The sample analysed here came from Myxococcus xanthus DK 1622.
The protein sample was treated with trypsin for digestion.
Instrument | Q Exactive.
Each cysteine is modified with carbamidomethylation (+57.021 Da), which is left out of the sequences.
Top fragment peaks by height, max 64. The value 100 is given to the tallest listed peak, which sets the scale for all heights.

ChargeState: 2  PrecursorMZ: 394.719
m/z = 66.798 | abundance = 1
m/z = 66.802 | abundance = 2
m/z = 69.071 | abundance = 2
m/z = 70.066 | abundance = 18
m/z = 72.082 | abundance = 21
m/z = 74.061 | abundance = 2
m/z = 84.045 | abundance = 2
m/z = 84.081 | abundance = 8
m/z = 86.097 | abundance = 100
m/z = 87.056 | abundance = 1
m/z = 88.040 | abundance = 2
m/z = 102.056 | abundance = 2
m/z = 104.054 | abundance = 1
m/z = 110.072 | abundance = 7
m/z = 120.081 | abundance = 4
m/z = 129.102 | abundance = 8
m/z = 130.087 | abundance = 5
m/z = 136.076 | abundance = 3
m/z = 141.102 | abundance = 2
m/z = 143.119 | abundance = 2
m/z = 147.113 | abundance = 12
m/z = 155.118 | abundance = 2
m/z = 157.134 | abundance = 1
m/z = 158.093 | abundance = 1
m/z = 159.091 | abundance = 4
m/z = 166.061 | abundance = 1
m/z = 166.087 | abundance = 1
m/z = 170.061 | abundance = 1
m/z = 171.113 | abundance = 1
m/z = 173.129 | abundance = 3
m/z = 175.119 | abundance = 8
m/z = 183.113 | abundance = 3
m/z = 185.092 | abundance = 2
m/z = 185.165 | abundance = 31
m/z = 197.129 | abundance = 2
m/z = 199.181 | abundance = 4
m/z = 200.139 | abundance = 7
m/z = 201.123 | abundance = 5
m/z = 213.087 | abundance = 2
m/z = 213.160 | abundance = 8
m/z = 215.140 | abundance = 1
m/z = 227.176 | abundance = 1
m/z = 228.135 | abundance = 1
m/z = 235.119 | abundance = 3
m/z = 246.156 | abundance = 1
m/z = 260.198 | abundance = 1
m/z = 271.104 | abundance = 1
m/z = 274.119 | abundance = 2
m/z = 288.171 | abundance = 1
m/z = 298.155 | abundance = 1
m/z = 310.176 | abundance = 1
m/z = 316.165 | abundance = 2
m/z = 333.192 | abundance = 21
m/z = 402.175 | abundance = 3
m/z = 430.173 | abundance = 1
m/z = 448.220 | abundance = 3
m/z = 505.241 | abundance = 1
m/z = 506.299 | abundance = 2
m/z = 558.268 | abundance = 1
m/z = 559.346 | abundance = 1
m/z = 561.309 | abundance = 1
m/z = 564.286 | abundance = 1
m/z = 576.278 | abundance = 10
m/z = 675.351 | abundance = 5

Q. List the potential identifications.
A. IVAGN[Deamidated]WK
Assignment confidence: firm

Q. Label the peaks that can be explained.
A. 72.08 (imm V) | 84.08 (imm K-NH3) | 86.10 (imm L/I) | 129.10 (y1-H2O) | 130.09 (y1-NH3) | 143.12 (int. VA-CO) | 147.11 (y1) | 159.09 (imm W) | 171.11 (int. VA) | 185.17 (a2) | 213.16 (b2) | 228.14 (int. VAG) | 316.17 (y2-NH3) | 333.19 (y2) | 430.17 (int. AGN[Deamidated]W) | 448.22 (y3) | 505.24 (y4) | 576.28 (y5) | 675.35 (y6)